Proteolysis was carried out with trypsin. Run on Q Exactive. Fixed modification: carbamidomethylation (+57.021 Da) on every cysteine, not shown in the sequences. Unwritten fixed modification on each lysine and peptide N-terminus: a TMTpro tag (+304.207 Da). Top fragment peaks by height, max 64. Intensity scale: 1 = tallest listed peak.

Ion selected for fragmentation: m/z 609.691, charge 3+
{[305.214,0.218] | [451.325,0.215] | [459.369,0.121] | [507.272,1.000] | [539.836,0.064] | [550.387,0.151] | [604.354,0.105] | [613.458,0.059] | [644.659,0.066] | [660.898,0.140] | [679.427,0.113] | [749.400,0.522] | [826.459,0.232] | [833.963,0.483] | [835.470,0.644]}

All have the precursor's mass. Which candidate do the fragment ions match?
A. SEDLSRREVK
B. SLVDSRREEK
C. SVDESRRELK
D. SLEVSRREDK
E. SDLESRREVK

SDLESRREVK, listed as E.

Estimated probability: 0.99
Annotated peaks: [(305.214, "cleaved tag"), (451.325, "y(1)"), (507.272, "b(2)"), (539.836, "y(6)^2"), (550.387, "y(2)"), (604.354, "y(7)^2"), (660.898, "y(8)^2"), (679.427, "y(3)"), (749.400, "b(4)")]